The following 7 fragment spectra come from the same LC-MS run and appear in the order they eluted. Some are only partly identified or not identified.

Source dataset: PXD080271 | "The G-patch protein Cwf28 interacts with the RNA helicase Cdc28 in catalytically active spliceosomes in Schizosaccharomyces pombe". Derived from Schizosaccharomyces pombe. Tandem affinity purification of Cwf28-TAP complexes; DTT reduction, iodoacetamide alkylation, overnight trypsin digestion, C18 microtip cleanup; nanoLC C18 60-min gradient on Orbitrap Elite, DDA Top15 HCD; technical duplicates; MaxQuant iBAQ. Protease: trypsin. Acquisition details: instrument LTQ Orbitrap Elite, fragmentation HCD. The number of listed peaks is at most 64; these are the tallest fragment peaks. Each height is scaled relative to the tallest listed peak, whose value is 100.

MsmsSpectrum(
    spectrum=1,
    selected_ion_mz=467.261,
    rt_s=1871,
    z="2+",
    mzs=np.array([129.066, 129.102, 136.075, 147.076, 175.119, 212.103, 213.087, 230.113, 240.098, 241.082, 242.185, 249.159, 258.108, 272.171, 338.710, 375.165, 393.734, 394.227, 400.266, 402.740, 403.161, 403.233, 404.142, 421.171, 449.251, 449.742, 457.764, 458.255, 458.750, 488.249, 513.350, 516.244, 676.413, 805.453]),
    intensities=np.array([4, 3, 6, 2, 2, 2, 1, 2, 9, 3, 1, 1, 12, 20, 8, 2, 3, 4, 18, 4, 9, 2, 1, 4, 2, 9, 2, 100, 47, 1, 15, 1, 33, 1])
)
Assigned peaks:
m/z 458.255: precursor-18(2+)
m/z 458.750: precursor-17(2+)
m/z 676.413: y5
m/z 272.171: y2
m/z 400.266: y3
m/z 513.350: y4
m/z 258.108: b2
m/z 240.098: b2-18
m/z 403.161: b3-18
m/z 338.710: y5(2+)
m/z 136.075: imm Y
m/z 421.171: b3
m/z 241.082: b2-17
m/z 230.113: a2
m/z 175.119: y1
m/z 403.233: y6(2+)
m/z 805.453: y6
m/z 242.185: int. LK
m/z 404.142: b3-17
m/z 516.244: b4-18
Hits:
  QQ(deam)YLKPR (90%)
  Q(deam)QYLKPR (5%)
Elemental formula: C42H68N12O12
Cleavages seen: 6 of 6
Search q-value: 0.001
Organism: Schizosaccharomyces pombe
Measured neutral mass: 932.507 Da
Residues the ladder does not order: none

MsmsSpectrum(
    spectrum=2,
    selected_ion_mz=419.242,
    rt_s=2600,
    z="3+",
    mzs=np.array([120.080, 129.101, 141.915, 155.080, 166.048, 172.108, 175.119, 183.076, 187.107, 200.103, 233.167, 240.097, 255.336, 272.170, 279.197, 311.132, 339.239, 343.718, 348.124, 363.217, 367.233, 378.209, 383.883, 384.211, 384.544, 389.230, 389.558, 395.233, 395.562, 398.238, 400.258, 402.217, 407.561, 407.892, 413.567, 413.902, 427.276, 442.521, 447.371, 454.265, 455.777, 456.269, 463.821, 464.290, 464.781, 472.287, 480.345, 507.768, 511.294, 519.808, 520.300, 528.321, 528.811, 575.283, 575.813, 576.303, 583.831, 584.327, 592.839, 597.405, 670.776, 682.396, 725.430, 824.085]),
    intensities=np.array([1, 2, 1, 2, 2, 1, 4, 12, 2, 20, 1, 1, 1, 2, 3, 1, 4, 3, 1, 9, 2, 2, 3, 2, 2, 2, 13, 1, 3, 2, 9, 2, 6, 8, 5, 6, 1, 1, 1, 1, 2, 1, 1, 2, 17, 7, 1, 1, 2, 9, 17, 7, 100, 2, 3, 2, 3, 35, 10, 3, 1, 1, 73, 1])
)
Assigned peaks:
m/z 528.811: y8(2+)
m/z 584.327: y9-17(2+)
m/z 200.103: b2
m/z 520.300: y8-17(2+)
m/z 464.781: y7(2+)
m/z 183.076: b2-17
m/z 592.839: y9(2+)
m/z 519.808: y8-18(2+)
m/z 400.258: y6(2+)
m/z 413.902: precursor-17(3+)+i
m/z 413.567: precursor-17(3+)
m/z 175.119: y1
m/z 343.718: y5(2+)
m/z 395.562: y9(3+)
m/z 279.197: y4(2+)
m/z 583.831: y9-18(2+)
m/z 455.777: y7-18(2+)
m/z 427.276: y3-17
m/z 456.269: y7-17(2+)
m/z 311.132: b3-17
m/z 172.108: a2
Hits:
  AQQQ(deam)LEILRR (70%)
  AQQ(deam)QLEILRR (30%)
Organism: Schizosaccharomyces pombe
Measured neutral mass: 1254.704 Da

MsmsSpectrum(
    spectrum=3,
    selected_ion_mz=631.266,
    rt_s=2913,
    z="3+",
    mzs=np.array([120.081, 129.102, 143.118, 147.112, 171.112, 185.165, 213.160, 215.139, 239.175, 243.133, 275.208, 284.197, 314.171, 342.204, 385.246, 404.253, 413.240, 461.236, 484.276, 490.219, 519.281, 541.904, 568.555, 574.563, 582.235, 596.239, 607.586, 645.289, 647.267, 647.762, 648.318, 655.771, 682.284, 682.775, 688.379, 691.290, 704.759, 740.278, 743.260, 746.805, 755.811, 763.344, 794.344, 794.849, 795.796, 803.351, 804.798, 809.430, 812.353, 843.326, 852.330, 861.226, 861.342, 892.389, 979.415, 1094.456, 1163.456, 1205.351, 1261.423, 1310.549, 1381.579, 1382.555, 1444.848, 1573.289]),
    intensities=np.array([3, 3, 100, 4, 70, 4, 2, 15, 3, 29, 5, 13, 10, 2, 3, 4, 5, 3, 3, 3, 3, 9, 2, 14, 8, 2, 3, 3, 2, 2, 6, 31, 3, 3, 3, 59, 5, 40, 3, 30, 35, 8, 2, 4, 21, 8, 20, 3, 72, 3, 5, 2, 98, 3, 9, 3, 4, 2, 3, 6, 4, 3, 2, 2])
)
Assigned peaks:
m/z 143.118: a2
m/z 861.342: y14(2+)
m/z 812.353: y14-98(2+)
m/z 171.112: b2
m/z 691.290: y12-98(2+)
m/z 740.278: y12(2+)
m/z 755.811: y13-98(2+)
m/z 655.771: y11-98(2+)
m/z 243.133: int. LE
m/z 795.796: y13-18(2+)
m/z 804.798: y13(2+)
m/z 215.139: int. LE-28
m/z 574.563: y14(3+)
m/z 284.197: b3
m/z 314.171: int. LEA
m/z 979.415: y8
m/z 763.344: y6
m/z 582.235: y10-98(2+)
m/z 648.318: y5
m/z 1310.549: y11-98
m/z 413.240: b4
m/z 704.759: y11(2+)
m/z 852.330: y14-18(2+)
m/z 275.208: y2
m/z 404.253: y3
m/z 185.165: int. VL-28
m/z 147.112: y1
m/z 1381.579: y12-98
m/z 1163.456: y10-98
m/z 484.276: b5
m/z 1094.456: y9
m/z 892.389: y7
m/z 519.281: y4
m/z 607.586: y15(3+)
m/z 385.246: a4
m/z 490.219: y8(2+)
m/z 129.102: y1-18
m/z 461.236: int. LEAF
m/z 120.081: imm F
m/z 342.204: int. VLE
m/z 213.160: int. VL
Hits:
  AVLEAFS(ph)DSEDEDEKK (99%)
Elemental formula: C76H119N18O36P
Cleavages seen: 14 of 15
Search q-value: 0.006
Organism: Schizosaccharomyces pombe
Measured neutral mass: 1890.776 Da
Residues the ladder does not order: F6-S7

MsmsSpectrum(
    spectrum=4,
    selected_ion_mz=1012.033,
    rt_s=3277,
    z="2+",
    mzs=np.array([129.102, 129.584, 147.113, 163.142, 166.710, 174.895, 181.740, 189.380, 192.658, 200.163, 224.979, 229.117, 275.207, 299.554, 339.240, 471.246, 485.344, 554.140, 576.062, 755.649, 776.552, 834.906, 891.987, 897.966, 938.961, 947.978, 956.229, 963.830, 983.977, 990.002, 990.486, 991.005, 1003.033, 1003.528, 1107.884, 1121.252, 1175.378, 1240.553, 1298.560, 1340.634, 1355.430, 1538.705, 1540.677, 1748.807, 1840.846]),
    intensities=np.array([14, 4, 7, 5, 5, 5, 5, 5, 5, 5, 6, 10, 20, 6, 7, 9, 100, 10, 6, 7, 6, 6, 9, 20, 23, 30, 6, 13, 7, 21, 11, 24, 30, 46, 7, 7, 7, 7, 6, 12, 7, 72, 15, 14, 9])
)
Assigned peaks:
m/z 485.344: y4
m/z 1538.705: b14
m/z 1003.528: precursor-17(2+)
m/z 1003.033: precursor-18(2+)
m/z 938.961: b17(2+)
m/z 897.966: y16(2+)
m/z 275.207: y2
m/z 129.102: y1-18
m/z 229.117: b2
m/z 471.246: b4
m/z 339.240: int. PIK
m/z 147.113: y1
Hits:
  VEIELVTNSSESLDPIKK + a sodium ion in place of a proton (+21.982 Da) (site open) (40%)
Measured neutral mass: 2022.051 Da

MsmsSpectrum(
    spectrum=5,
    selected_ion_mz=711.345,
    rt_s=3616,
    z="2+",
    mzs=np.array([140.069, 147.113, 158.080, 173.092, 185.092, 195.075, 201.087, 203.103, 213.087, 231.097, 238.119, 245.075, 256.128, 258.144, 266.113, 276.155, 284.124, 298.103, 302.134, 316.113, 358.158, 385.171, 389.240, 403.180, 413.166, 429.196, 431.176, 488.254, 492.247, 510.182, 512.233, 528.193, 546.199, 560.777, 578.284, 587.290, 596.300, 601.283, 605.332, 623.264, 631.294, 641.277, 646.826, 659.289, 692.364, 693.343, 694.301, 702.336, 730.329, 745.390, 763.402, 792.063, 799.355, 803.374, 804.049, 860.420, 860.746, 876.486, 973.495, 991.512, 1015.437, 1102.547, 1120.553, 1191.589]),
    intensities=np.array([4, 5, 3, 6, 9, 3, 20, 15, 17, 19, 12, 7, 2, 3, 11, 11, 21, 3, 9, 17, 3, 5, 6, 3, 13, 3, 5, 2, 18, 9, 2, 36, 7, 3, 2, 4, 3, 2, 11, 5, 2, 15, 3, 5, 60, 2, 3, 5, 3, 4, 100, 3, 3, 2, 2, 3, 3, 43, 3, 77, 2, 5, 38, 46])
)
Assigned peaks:
m/z 763.402: y7
m/z 991.512: y9
m/z 692.364: y6
m/z 1191.589: y11
m/z 876.486: y8
m/z 1120.553: y10
m/z 528.193: b5-18
m/z 284.124: b3-18
m/z 201.087: int. AE
m/z 231.097: b2
m/z 492.247: y4
m/z 316.113: int. AED
m/z 213.087: b2-18
m/z 203.103: a2
m/z 641.277: b6-18
m/z 413.166: b4-18
m/z 276.155: y2
m/z 605.332: y5
m/z 302.134: b3
m/z 546.199: b5
m/z 245.075: int. ED
m/z 389.240: y3
m/z 173.092: int. TA
m/z 659.289: b6
m/z 147.113: y1
m/z 1102.547: y10-18
m/z 431.176: b4
m/z 702.336: precursor-18(2+)
m/z 745.390: y7-18
m/z 587.290: y11-18(2+)
m/z 258.144: y2-18
m/z 730.329: b7
m/z 596.300: y11(2+)
m/z 403.180: a4
m/z 298.103: int. AED-18
m/z 646.826: y12(2+)
m/z 429.196: int. AEDL
m/z 358.158: int. EDL
m/z 973.495: y9-18
m/z 560.777: y10(2+)
m/z 631.294: a6
m/z 1015.437: b10-18
Hits:
  ETAEDLASLCIEK (99%)
Elemental formula: C59H100N14O24S
Cleavages seen: 12 of 12
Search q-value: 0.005
Organism: Schizosaccharomyces pombe
Measured neutral mass: 1420.675 Da
Residues the ladder does not order: none

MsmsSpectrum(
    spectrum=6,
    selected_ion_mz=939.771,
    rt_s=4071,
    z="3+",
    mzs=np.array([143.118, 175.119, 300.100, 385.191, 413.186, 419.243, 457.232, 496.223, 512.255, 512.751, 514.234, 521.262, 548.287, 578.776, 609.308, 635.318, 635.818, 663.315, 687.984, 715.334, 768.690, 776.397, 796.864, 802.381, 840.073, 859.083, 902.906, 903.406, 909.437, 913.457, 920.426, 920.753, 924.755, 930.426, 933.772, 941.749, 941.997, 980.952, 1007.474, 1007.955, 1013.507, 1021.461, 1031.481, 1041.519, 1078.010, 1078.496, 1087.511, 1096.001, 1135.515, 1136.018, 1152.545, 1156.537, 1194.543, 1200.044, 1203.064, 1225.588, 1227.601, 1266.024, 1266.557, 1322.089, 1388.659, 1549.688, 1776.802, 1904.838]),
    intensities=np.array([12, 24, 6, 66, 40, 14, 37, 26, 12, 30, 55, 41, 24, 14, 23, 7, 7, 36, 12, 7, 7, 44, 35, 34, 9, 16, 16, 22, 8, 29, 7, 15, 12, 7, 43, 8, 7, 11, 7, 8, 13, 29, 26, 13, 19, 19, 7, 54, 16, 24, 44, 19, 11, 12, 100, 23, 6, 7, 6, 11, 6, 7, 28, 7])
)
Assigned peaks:
m/z 1203.064: y19(2+)
m/z 385.191: a4
m/z 514.234: b5
m/z 1096.001: y17(2+)
m/z 1152.545: y18(2+)
m/z 776.397: y6
m/z 933.772: precursor-18(3+)
m/z 521.262: y8(2+)
m/z 413.186: b4
m/z 457.232: y7(2+)
m/z 663.315: y5
m/z 796.864: y12(2+)
m/z 512.751: y8-17(2+)
m/z 1021.461: b17(2+)
m/z 913.457: y7
m/z 1776.802: b15
m/z 496.223: b5-18
m/z 1031.481: y16(2+)
m/z 548.287: y4
m/z 1136.018: b19(2+)+i
m/z 175.119: y1
m/z 1225.588: b11
m/z 609.308: b6-18
m/z 903.406: y14(2+)+i
m/z 1156.537: y9
m/z 1078.010: b18(2+)
m/z 859.083: y21(3+)
m/z 902.906: y14(2+)
m/z 1135.515: b19(2+)
m/z 419.243: y3
m/z 578.776: y9(2+)
m/z 1041.519: y8
m/z 1013.507: b9
m/z 512.255: y8-18(2+)
m/z 1200.044: b20(2+)
m/z 1322.089: b22(2+)
m/z 980.952: y15(2+)
m/z 1194.543: y19-17(2+)
m/z 840.073: y20(3+)
m/z 635.818: y10(2+)+i
m/z 1904.838: b16
m/z 635.318: y10(2+)
m/z 715.334: y11(2+)
m/z 1388.659: b12
m/z 300.100: b3
Hits:
  C(pyrocam)VGITIETRPDYC(cam)LDQHLDEMLR (70%)
Measured neutral mass: 2816.291 Da

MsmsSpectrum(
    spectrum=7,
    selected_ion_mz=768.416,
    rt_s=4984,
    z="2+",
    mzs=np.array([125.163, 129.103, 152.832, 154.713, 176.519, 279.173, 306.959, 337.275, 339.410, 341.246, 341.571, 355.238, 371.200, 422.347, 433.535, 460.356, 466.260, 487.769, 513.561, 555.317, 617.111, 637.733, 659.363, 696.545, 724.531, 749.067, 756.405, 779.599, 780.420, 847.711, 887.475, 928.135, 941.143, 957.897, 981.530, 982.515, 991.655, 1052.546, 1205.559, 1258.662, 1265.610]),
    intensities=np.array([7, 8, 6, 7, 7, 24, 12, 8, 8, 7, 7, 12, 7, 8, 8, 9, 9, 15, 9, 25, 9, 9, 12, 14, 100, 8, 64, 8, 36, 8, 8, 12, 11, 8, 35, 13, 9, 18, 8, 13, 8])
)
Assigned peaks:
m/z 756.405: y6
m/z 780.420: b9
m/z 981.530: y9
m/z 555.317: b6
m/z 279.173: y2
m/z 1052.546: y10
m/z 659.363: y5
m/z 355.238: int. ALGI
m/z 466.260: b5-18
m/z 371.200: b4
Hits:
  EALGIAPGAPPPWLF (85%)
Elemental formula: C76H110N16O18
Cleavages seen: 6 of 14
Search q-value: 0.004
Organism: Schizosaccharomyces pombe
Measured neutral mass: 1534.817 Da
Specificity: one end was not made by the enzyme
Residues the ladder does not order: E1-G4, P7-A9, P11-W13, L14-F15